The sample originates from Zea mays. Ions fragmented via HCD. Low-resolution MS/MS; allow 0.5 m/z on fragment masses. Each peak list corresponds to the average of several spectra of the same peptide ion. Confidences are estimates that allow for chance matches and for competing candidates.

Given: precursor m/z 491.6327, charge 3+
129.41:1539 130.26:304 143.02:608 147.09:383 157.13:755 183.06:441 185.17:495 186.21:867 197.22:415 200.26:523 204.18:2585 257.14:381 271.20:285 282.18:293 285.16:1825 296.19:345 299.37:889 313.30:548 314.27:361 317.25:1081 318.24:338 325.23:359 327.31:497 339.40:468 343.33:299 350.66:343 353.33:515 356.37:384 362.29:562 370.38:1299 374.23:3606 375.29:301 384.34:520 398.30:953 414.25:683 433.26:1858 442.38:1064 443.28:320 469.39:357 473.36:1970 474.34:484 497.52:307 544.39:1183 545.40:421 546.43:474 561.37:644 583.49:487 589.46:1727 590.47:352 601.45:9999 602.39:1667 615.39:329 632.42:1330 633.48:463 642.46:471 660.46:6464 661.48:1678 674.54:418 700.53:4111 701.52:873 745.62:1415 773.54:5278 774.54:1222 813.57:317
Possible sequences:
#1 KVDVFAIVGAVGIGK [very strong]
Molecular formula: C69H117N17O18 | Monoisotopic mass: 1471.8762 Da | Order not fixed by the main ion series: K1-D3
Fragment ions:
| m/z | ion |
|---|---|
| 147.09 | y1 |
| 204.18 | y2 |
| 317.25 | y3 |
| 374.23 | y4 |
| 473.36 | y5 |
| 544.39 | y6 |
| 601.45 | y7 |
| 700.53 | y8 |
| 813.57 | y9 |
| 343.33 | b3 |
| 442.38 | b4 |
| 589.46 | b5 |
| 660.46 | b6 |
| 773.54 | b7 |
| 186.21 | y2-H2O |
| 299.37 | y3-H2O |
| 325.23 | b3-H2O |
| 642.46 | b6-H2O |
| 200.26 | a2 |
| 632.42 | a6 |
| 375.29 | y4+i |
| 443.28 | b4+i |
| 474.34 | y5+i |
| 545.40 | y6+i |
| 590.47 | b5+i |
| 602.39 | y7+i |
| 661.48 | b6+i |
| 701.52 | y8+i |
| 774.54 | b7+i |